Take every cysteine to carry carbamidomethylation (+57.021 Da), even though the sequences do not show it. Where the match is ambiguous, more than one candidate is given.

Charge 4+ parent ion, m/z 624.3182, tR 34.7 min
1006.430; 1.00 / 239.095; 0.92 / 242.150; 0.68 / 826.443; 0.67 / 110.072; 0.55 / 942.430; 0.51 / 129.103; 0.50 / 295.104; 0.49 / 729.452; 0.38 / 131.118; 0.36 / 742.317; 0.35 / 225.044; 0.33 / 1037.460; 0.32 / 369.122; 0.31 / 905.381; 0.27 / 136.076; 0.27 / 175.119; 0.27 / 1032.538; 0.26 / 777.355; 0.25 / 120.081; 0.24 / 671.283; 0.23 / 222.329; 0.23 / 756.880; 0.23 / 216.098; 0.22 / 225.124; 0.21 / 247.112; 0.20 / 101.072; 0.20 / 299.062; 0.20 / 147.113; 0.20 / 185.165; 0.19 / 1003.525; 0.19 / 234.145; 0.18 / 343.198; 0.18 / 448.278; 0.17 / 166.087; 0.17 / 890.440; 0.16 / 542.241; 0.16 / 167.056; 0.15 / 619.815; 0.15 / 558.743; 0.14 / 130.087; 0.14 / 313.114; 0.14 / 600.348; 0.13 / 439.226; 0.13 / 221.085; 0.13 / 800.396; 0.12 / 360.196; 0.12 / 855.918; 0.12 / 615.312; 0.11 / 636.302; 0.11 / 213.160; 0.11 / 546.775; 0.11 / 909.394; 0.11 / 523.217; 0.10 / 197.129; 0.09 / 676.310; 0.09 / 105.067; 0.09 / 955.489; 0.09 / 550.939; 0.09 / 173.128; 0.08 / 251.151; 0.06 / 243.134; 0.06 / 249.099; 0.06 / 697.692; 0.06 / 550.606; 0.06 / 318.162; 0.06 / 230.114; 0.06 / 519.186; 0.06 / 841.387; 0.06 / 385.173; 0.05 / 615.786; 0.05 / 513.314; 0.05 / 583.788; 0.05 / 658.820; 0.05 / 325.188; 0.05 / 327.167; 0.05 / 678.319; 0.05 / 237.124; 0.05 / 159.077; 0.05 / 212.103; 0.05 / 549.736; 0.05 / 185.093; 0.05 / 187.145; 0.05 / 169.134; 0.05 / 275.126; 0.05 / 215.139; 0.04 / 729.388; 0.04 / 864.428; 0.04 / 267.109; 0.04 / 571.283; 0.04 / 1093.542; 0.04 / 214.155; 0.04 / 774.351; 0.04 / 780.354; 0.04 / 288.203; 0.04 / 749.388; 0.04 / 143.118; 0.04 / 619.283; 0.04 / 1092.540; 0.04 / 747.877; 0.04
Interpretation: QHHHLLQSPVSHHEPESPQLR as its M+1 isotope
Est. probability: 90%
Modified residues: none
Molecular formula: C108H165N37O32
Theoretical neutral mass: 2492.2421 Da
Explained intensity: 22%
Bond coverage: 15 of 20
Protein: Brefeldin A-inhibited guanine nucleotide-exchange protein 1 (ARFGEF1, Q9Y6D6)
Protein's organism: Homo sapiens
Precursor neutral mass: 2493.244 Da (M+1 peak)
Assigned peaks:
a1: 101.07
immonium H: 110.07
y1: 175.12
b2-NH3: 249.10
y2: 288.20
b5-H2O 2+: 318.16
b5 2+: 327.17
b3-H2O: 385.17
b7-NH3 2+: 439.23
y4: 513.31
b4-NH3: 523.22
y9 2+: 546.78
y5: 600.35
y10 2+: 615.31
precursor-NH3 4+: 619.82
b5-NH3: 636.30
y11 2+: 658.82
y18 3+: 697.69
y6: 729.39
y13-H2O 2+: 747.88
b6-NH3: 749.39
y13 2+: 756.88
y14 2+: 800.40
y7: 826.44
y15-NH3 2+: 855.92
y15 2+: 864.43
y8: 955.49
y9: 1092.54
y9 13C: 1093.54
Another precursor seems to contribute: VLGAEDGCISTK/2 at m/z 625.31, with y1 147.11, b2 213.16, y4 448.28, y7 780.35, y8 909.39, y10 1037.46

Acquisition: This sample is of Homo sapiens origin. The proteins underwent trypsin digestion. MS2 fragmentation method: HCD.